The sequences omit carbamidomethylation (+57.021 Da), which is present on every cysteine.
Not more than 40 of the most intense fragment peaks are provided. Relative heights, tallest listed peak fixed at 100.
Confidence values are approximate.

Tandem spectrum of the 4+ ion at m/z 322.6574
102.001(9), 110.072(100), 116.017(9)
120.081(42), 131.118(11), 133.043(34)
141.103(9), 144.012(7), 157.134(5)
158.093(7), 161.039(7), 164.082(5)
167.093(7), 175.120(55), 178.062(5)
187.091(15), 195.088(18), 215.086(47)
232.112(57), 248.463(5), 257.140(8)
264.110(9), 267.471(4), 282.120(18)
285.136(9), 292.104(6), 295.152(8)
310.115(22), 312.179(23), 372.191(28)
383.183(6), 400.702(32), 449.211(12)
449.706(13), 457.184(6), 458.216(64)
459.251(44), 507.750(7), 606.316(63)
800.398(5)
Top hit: LCVN(deam)GHFFHR
Est. probability: 99%
PTMs: deamidation on N4
Calculated mass: 1286.5979 Da
Intensity explained: 72%
Bond coverage: 8 of 9
Protein: [F-actin]-monooxygenase MICAL1 (MICAL1, Q8TDZ2)
Location: 710-719
Neutral mass: 1286.600 Da
Assignments: 110.072 is immonium H, 120.081 is immonium F, 133.043 is immonium C(cam), 158.093 is y1-NH3, 167.093 is int(GH-CO), 175.120 is y1, 195.088 is int(GH), 248.463 is y5^3, 257.140 is int(HF-CO), 267.471 is y6^3, 285.136 is int(HF), 295.152 is y2-NH3, 310.115 is int(N(deam)GH), 312.179 is y2, 372.191 is y5^2, 400.702 is y6^2, 449.706 is y7-NH3^2, 457.184 is int(N(deam)GHF), 458.216 is y7^2, 459.251 is y3, 507.750 is y8^2, 606.316 is y4, 800.398 is y6

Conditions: The material is from Homo sapiens. Recorded for this sample: material: cells; extract: HLA class I bound peptides (immunoprecipitation); fraction: SCX fraction 3. Method used for fragmentation: HCD.